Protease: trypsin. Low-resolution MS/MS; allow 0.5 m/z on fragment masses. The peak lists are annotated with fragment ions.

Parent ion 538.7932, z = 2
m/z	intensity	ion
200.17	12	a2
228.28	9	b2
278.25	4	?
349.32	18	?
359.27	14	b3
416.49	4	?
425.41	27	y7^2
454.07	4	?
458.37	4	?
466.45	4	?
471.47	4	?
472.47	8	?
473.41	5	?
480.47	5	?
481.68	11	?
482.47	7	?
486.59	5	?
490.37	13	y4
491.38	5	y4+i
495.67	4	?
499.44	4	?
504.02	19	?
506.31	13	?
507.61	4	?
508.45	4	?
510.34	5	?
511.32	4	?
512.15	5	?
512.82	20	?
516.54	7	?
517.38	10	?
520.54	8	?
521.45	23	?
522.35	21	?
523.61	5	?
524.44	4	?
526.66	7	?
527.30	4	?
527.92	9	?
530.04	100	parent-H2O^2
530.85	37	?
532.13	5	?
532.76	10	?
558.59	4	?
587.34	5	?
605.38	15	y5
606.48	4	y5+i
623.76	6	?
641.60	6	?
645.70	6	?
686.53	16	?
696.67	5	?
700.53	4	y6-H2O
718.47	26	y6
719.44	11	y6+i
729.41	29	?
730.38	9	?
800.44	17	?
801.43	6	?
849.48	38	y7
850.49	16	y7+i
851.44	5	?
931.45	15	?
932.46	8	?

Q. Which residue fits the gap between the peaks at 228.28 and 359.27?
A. Peak-to-peak difference 130.99; matches methionine (M), residue mass 131.04.

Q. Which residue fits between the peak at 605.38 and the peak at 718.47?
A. The gap is 113.09, which matches leucine or isoleucine (L/I), residue mass 113.08.

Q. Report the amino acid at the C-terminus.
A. Lysine, i.e. K.

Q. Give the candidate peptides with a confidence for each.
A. NLMIDKNTK (prob. 98%)

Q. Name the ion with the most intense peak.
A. At m/z 530.04: parent-H2O^2, corresponding to the whole peptide after loss of water.

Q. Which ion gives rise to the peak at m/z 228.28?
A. Peak at m/z 228.28, assigned b2: the first 2 residues (NL), charge 1+.

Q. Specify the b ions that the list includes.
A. b2 and b3.

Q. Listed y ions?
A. y4, y5, y6 and y7.